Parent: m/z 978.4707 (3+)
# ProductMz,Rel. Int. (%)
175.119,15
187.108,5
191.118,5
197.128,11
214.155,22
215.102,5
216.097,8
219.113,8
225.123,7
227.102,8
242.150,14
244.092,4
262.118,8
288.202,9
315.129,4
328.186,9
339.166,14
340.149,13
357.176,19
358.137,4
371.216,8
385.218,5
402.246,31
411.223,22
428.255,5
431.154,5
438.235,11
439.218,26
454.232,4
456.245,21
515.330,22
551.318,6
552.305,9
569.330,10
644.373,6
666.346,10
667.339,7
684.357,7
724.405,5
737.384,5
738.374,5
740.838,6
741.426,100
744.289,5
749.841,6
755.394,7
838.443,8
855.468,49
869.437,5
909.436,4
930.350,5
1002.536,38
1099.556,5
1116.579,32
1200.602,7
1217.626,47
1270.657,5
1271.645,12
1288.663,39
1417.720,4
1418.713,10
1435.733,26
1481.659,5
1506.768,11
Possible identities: {"QIDVLDANGGSNDQAFATNFNPEINLR": 0.99}
Modified residues: none; Calculated monoisotopic mass: 2932.3951 Da; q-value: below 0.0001; Protein match: Saccharopine dehydrogenase (SPO0601, Q5LVU4); Location: 164-190; Organism: Ruegeria pomeroyi; Measured neutral mass: 2932.390 Da; Order not shown by the fragments: Q1-I2, G9-Q14
Explained peaks: {"y1": 175.119, "internal DV-CO": 187.108, "internal AF-CO": 191.118, "a2": 214.155, "internal DV": 215.102, "internal TN": 216.097, "internal AF": 219.113, "b2-NH3": 225.123, "internal PE": 227.102, "b2": 242.150, "internal DQ": 244.092, "internal NF": 262.118, "y2": 288.202, "internal DQA": 315.129, "internal IDV": 328.186, "b3-H2O": 339.166, "b3-NH3": 340.149, "b3": 357.176, "internal NDQ": 358.137, "y6++": 371.216, "y3-NH3": 385.218, "y3": 402.246, "b4-H2O": 438.235, "b4-NH3": 439.218, "internal NPEI": 454.232, "b4": 456.245, "y4": 515.330, "b5-H2O": 551.318, "b5-NH3": 552.305, "b5": 569.330, "y5": 644.373, "b6-H2O": 666.346, "b6": 684.357, "y6-NH3": 724.405, "b7-H2O": 737.384, "y6": 741.426, "b7": 755.394, "y7-NH3": 838.443, "y7": 855.468, "b8": 869.437, "b9-NH3": 909.436, "y8": 1002.536, "y9-NH3": 1099.556, "y9": 1116.579, "y10-NH3": 1200.602, "y10": 1217.626, "y11-H2O": 1270.657, "y11-NH3": 1271.645, "y11": 1288.663, "y12-H2O": 1417.720, "y12-NH3": 1418.713, "y12": 1435.733, "b15-NH3": 1481.659, "y13": 1506.768}

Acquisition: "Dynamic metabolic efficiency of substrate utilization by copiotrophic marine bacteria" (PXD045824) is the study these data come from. The study covers Alteromonas macleodii and Ruegeria pomeroyi DSS-3. The sample: strain: DSS-3; material: cells; medium: acetate. Proteins were proteolysed with trypsin. Acquisition instrument: Orbitrap Fusion.